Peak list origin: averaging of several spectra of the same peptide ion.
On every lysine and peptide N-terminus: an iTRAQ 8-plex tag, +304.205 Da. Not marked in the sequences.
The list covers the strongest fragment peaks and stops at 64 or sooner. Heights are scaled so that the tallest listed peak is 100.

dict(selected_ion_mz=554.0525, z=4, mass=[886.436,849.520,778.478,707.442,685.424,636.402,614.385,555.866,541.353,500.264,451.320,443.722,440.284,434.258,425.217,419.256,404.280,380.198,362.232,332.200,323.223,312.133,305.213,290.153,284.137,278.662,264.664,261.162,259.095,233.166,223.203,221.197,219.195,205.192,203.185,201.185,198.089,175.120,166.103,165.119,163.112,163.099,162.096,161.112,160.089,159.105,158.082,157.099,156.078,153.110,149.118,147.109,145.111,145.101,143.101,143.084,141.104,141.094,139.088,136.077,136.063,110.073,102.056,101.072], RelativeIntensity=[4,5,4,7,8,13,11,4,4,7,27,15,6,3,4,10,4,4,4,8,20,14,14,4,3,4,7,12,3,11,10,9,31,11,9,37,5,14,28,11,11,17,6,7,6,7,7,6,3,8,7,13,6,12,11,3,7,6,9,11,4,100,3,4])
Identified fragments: Imm-H at 110.073, y1 at 451.320, b7++ at 443.722, cleaved tag at 305.213, y3 at 636.402, b2 at 419.256, b8++ at 500.264, b1 at 362.232, b3++ at 278.662, b7 at 886.436, int(EIH) at 380.198, Imm-E at 102.056
Best match: GGHSGGEIHVGLGN[Deamidated]ANK
Confidence: good
Backbone bonds with an ion: 7 of 16; Protein: Cytosol non-specific dipeptidase (pepD, P15288); Protein positions: 213-229

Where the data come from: Species sampled: Escherichia coli. Fragmentation used: HCD.